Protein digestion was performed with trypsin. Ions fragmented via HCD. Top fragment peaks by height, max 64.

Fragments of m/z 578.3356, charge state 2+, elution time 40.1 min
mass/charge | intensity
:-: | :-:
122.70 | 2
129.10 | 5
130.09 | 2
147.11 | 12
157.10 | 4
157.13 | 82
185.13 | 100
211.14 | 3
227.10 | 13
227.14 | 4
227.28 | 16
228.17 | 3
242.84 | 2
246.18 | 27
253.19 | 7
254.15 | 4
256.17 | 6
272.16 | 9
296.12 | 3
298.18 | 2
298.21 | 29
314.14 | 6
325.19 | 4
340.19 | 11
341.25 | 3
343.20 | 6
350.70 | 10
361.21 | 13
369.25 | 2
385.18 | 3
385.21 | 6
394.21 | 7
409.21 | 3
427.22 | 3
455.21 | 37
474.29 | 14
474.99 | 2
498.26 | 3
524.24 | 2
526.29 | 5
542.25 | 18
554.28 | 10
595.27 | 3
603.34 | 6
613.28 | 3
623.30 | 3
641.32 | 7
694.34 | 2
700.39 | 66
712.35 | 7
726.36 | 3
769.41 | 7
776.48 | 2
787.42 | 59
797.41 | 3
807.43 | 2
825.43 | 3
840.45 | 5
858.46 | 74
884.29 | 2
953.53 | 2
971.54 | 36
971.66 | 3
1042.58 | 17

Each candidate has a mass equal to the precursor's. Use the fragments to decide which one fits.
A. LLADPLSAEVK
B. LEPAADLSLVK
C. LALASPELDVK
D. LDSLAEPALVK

Best fit: C
The b and y ions that match come to 5 for A, 5 for B, 15 for C and 5 for D.

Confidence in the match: very high, 99%
Explained peaks:
147.11: y1
246.18: y2
361.21: y3
474.29: y4
603.34: y5
700.39: y6
350.70: y6(2+)
787.42: y7
394.21: y7(2+)
858.46: y8
971.54: y9
1042.58: y10
185.13: b2
298.21: b3
369.25: b4
129.10: y1-H2O
130.09: y1-NH3
228.17: y2-H2O
343.20: y3-H2O
769.41: y7-H2O
385.21: y7-H2O(2+)
840.45: y8-H2O
953.53: y9-H2O
157.13: a2
341.25: a4
227.10: PE internal
254.15: LAS-H2O internal
256.17: ALA internal
272.16: LAS internal
296.12: SPE-H2O internal
314.14: SPE internal
340.19: PEL internal
427.22: SPEL internal
455.21: PELD internal
554.28: PELDV internal